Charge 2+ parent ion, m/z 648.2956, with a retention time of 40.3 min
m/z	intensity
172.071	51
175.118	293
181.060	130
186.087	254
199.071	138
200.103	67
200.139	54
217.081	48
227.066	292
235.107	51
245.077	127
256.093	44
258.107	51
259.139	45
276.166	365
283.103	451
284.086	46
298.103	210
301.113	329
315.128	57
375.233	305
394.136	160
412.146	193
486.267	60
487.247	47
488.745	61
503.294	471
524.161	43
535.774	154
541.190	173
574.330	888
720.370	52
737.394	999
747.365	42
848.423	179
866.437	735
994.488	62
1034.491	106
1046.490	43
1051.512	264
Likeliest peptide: EDGQEYGQITR, confident
Modified residues: none
Chemical formula: C53H82N16O22
Calculated monoisotopic mass: 1294.5790 Da
Mass error: -1.8 ppm
Matched intensity: 69%
Cleavages seen: 7 of 10
Order taken from the database: E1-D2, G7-I9
Ions assigned: y6 = 737.39, y5 = 574.33, y7 = 866.44, y2 = 276.17, int. DGQ = 301.11, y1 = 175.12, b2-H2O = 227.07, y9 = 1051.51, int. GQ = 186.09, b4-H2O = 412.15, y7-H2O = 848.42, b5-H2O = 541.19, b2 = 245.08, y9-NH3 = 1034.49, y8 = 994.49, y8-H2O^2 = 488.75, int. GQE = 315.13, y6-NH3 = 720.37, int. QE = 258.11, a2 = 217.08, b3-H2O = 284.09, y2-NH3 = 259.14

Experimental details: Biomass on GFF filters; SDS extraction with 95 °C heating, reduction, alkylation, trypsin digestion; 2 µg injected on UltiMate 3000 RSLCnano with online two-dimensional active modulation, Orbitrap Fusion DDA, 240 min; some runs repeated with high AGC target. The protease here was trypsin. The mass spectrometer was Orbitrap Fusion.